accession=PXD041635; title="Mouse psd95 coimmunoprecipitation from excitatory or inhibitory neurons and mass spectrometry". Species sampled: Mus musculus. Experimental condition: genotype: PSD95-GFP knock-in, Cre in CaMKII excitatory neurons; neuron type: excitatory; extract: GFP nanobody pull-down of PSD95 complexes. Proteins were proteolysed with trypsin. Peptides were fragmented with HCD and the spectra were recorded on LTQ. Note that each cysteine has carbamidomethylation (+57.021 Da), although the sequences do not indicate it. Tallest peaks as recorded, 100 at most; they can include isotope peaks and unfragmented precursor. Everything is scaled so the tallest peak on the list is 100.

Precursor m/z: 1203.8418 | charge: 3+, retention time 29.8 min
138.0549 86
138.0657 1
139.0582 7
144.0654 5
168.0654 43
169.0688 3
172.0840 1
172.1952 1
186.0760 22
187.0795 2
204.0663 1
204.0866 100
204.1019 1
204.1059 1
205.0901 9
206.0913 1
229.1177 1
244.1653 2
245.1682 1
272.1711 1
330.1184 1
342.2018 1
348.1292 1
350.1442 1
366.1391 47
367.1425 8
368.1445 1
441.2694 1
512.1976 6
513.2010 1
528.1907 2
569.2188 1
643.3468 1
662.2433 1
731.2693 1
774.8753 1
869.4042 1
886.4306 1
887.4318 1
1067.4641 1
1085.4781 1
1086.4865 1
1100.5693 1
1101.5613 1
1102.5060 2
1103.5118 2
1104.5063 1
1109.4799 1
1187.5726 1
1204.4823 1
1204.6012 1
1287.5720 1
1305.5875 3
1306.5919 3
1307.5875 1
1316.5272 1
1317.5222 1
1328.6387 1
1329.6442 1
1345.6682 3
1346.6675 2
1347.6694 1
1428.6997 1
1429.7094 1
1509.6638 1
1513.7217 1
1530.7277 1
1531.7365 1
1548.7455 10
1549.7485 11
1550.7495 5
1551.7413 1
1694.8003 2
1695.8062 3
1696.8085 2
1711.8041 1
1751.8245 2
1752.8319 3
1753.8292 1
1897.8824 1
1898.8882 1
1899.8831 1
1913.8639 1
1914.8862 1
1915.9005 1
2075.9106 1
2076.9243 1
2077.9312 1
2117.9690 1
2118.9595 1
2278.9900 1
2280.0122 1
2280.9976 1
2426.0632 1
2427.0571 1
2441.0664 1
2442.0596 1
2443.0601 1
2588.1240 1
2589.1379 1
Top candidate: no confident match
Neutral mass: 3608.504 Da